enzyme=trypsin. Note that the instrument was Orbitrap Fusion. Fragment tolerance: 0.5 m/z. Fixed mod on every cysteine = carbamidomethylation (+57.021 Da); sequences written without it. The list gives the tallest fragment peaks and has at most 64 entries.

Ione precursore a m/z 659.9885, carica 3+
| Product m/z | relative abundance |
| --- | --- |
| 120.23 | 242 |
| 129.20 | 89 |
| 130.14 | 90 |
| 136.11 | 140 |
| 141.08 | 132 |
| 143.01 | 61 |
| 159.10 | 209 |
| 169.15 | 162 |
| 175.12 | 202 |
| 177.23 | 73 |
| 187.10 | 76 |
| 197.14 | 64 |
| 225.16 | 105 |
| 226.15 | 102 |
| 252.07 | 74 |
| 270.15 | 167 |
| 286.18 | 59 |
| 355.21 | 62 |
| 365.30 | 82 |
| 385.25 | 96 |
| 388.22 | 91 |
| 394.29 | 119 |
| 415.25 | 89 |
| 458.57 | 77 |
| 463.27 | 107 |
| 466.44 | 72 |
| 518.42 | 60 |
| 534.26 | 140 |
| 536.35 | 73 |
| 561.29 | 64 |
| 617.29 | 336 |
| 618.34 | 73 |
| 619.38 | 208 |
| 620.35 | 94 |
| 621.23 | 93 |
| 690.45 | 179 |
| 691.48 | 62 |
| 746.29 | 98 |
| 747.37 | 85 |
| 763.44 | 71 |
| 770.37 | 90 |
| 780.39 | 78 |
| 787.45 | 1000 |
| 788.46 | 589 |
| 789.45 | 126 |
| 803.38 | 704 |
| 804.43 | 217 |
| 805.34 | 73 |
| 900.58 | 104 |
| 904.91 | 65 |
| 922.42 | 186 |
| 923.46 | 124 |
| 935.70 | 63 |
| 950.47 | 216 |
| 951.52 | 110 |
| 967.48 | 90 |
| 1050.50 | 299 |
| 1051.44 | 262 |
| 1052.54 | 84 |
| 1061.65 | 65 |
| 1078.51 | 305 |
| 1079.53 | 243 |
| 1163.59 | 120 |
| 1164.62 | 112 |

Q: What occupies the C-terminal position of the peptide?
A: Residue: arginine (R).

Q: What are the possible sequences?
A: REESDEGFQIPATITER
Est. probability: 0.99

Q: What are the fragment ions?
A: F immonium 120.23, a1 129.20, y1 175.12, y3-NH3 388.22, y7^2 394.29, b3 415.25, y4 518.42, b5 617.29, b5+i 618.34, y5 619.38, y5+i 620.35, y6 690.45, y6+i 691.48, b6 746.29, y7 787.45, y7+i 788.46, b7 803.38, b7+i 804.43, y8 900.58, b8 950.47, b8+i 951.52, b9 1078.51, b9+i 1079.53

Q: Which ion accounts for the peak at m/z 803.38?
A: Peak m/z 803.38 -> b7: the first 7 residues (REESDEG), charge 1+.

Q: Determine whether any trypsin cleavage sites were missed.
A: 1 in total, after R1.